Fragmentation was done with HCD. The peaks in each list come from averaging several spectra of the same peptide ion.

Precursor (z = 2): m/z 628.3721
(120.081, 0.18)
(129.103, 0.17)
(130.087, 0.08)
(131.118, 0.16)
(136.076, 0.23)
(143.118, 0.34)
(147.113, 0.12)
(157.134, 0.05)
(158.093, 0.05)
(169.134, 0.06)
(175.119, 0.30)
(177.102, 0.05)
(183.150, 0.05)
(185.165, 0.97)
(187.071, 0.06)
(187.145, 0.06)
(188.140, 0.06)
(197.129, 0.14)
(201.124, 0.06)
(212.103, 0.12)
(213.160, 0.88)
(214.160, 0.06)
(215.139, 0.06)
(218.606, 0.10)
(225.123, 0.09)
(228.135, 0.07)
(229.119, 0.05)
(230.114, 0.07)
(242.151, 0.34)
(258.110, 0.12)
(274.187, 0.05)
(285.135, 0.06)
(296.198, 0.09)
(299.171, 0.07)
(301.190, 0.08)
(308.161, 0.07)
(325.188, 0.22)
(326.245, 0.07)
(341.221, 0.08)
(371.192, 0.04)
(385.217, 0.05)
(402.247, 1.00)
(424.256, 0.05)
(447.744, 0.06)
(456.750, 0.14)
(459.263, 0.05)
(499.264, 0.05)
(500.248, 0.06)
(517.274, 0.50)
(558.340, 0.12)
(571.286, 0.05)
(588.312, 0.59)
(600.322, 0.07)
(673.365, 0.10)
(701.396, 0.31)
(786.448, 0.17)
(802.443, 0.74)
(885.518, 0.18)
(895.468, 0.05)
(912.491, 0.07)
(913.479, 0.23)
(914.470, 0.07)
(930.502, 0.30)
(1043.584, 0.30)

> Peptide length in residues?
The peptide has 12 residues.

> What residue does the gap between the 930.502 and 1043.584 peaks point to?
gap=113.082; residue=leucine or isoleucine (L/I); residue mass=113.084

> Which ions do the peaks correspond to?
[(175.12, "y1"), (274.19, "y2"), (402.25, "y4"), (517.27, "y5"), (588.31, "y6"), (701.40, "y7"), (802.44, "y8"), (930.50, "y9"), (1043.58, "y10"), (213.16, "b2"), (326.25, "b3"), (158.09, "y1-NH3"), (385.22, "y4-NH3"), (500.25, "y5-NH3"), (571.29, "y6-NH3"), (912.49, "y9-H2O"), (913.48, "y9-NH3"), (456.75, "y9-H2O++"), (185.17, "a2"), (187.07, "int(AN[+0.9840])"), (187.15, "int(TL-CO)"), (197.13, "int(TL-H2O)"), (212.10, "int(QT-H2O)"), (214.16, "int(IQ-CO)"), (215.14, "int(TL)"), (228.14, "int(GAV)"), (230.11, "int(QT)"), (242.15, "int(IQ)"), (341.22, "int(VIQ)"), (914.47, "y9-NH3 M+1")]

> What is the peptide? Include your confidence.
LVIQTLAN[+0.9840]GAVR, 99%

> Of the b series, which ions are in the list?
b2 and b3.

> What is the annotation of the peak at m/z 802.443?
The m/z 802.443 peak is y8, meaning the last 8 residues (TLANGAVR), charge 1+.

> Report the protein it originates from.
Tol-Pal system protein TolB (tolB, P0A855), residues 226 to 237.

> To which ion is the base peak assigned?
That peak, m/z 402.247, is y4: the last 4 residues (GAVR), charge 1+.